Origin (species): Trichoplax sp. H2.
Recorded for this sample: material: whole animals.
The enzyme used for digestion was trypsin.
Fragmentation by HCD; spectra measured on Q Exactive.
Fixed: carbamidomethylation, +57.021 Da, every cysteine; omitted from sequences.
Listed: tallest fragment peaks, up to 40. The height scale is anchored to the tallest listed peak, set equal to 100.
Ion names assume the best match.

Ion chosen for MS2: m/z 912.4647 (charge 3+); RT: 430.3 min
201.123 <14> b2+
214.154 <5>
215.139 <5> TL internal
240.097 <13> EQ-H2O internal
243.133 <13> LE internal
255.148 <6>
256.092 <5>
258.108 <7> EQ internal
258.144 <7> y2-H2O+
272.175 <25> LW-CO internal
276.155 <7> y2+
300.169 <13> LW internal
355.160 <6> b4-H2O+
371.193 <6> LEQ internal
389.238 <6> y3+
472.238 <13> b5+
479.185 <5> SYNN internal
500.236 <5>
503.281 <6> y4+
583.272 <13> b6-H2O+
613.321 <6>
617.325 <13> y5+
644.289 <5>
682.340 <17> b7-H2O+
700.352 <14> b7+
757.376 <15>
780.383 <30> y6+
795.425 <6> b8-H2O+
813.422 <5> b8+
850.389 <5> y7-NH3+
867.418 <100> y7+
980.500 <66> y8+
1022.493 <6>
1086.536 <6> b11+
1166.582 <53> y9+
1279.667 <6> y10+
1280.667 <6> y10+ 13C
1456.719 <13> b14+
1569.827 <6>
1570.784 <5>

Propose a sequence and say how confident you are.
SLN[Deamidated]GVEVLGDTLEQLWISYNNIEK (0.95)

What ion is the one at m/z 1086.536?
You are looking at b11+ at m/z 1086.536, which corresponds to the first 11 residues (SLNGVEVLGDT), charge 1+.

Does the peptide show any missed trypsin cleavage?
Zero.